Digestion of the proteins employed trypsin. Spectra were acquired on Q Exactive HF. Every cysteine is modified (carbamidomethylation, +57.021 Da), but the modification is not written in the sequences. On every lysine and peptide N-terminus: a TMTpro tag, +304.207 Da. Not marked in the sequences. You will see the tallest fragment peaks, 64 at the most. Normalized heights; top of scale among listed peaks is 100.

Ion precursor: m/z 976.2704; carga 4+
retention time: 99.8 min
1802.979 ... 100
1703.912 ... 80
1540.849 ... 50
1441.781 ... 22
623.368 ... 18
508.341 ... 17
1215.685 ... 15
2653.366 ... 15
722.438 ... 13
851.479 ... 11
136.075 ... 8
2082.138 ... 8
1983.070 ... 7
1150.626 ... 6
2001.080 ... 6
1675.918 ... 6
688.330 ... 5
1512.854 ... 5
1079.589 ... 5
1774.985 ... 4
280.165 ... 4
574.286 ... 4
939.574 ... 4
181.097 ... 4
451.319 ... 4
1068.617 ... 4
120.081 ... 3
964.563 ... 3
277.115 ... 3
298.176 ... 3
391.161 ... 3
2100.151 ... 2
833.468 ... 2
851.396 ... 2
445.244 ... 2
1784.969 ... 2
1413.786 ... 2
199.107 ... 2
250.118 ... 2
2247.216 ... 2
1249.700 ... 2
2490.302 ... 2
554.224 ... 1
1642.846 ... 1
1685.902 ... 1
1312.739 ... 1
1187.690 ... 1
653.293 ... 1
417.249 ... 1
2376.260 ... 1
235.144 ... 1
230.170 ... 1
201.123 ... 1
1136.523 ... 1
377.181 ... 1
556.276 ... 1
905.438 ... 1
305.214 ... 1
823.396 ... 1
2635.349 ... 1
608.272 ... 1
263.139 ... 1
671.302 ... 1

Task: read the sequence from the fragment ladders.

The 4+ precursor ion, m/z 976.2704, has neutral mass 3901.052 Da.

y ions in order from the C-terminus, measured from water plus a proton (19.018):
y1 451.319: +432.301 = K(+304.21)
y2 508.341: +57.022 = G
y3 623.368: +115.027 = D
y4 722.438: +99.070 = V
y5 851.479: +129.041 = E
y6 964.563: +113.084 = L/I
y7 1079.589: +115.026 = D
y8 1150.626: +71.037 = A
y9 1249.700: +99.074 = V
The gap from the last y ion to the whole peptide (MH+) is 2652.36, which corresponds to unidentified residues

b ladder, read from the N-terminal end, beginning with a proton (1.007):
b? 939.574: +938.567 = unidentified residues
b? 1068.617: +129.043 = E
b? 1215.685: +147.068 = F
b? 1312.739: +97.054 = P
b? 1441.781: +129.042 = E
b? 1540.849: +99.068 = V
b? 1703.912: +163.063 = Y
b? 1802.979: +99.067 = V
b? 2001.080: +198.101 = a gap that could be P + T
b? 2100.151: +99.071 = V
b? 2247.216: +147.065 = F
b? 2376.260: +129.044 = E
b? 2490.302: +114.042 = N
b? 2653.366: +163.064 = Y

So far the sequence reads <938.567>EFPEVYV<198.101>VFENYVADLEVDGK, with masses in place of the unread parts. L = Leu or Ile.

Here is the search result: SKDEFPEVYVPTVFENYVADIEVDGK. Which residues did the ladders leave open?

938.567: [TMTpro]-SK[TMTpro]D, 938.568 by calculation
198.101: PT, 198.100 by calculation
Total: 3901.049 Da calculated, 3901.052 Da from the precursor.

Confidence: high
Annotated peaks: 451.319 is y1, 508.341 is y2, 623.368 is y3, 722.438 is y4, 851.479 is y5, 964.563 is y6, 1079.589 is y7, 1150.626 is y8, 1249.700 is y9, 939.574 is b3, 1068.617 is b4, 1215.685 is b5, 1312.739 is b6, 1441.781 is b7, 1540.849 is b8, 1703.912 is b9, 1802.979 is b10, 2001.080 is b12, 2100.151 is b13, 2247.216 is b14, 2376.260 is b15, 2490.302 is b16, 2653.366 is b17, 833.468 is y5-H2O, 1685.902 is b9-H2O, 1784.969 is b10-H2O, 1983.070 is b12-H2O, 2082.138 is b13-H2O, 2635.349 is b17-H2O, 1187.690 is a5, 1413.786 is a7, 1512.854 is a8, 1675.918 is a9, 1774.985 is a10, 181.097 is int(PT-H2O), 199.107 is int(PT), 201.123 is int(TV), 235.144 is int(VY-CO), 263.139 is int(VY), 280.165 is int(VPT-H2O), 298.176 is int(VPT), 377.181 is int(NYV), 391.161 is int(FEN), 445.244 is int(PTVF), 554.224 is int(FENY), 574.286 is int(PTVFE), 688.330 is int(PTVFEN), 120.081 is immonium F, 136.075 is immonium Y, 305.214 is intact tag